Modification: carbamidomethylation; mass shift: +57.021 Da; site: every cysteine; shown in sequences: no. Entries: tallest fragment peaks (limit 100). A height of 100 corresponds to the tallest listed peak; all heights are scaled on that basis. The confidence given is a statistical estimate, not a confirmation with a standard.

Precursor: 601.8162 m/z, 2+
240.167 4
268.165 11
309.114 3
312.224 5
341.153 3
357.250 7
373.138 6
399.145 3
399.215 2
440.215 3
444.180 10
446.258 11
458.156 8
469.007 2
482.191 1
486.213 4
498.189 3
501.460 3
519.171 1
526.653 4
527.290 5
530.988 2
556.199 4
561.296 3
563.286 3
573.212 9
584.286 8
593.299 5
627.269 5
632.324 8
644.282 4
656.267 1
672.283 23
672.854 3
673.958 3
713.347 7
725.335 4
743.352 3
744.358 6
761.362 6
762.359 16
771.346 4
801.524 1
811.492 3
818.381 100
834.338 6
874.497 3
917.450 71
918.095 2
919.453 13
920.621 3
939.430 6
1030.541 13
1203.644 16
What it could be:
1) ATIVGEADAEVK (very high)
Modified residues: none | Mass error: -1.0 ppm | Explained intensity: 51% | Bond coverage: 7 of 11 | Precursor neutral mass: 1201.618 Da | Order taken from the database: A1-T2, A9-K12
Interpreted peaks: b3-H2O+ = 268.165 | y4+ = 446.258 | y5+ = 561.296 | p-NH3++ = 593.299 | y6+ = 632.324 | y7-H2O+ = 743.352 | y7+ = 761.362 | y8+ = 818.381 | y9+ = 917.450 | b10-H2O+ = 939.430 | y10+ = 1030.541

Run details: The digestion used trypsin. These spectra were measured on timsTOF Pro.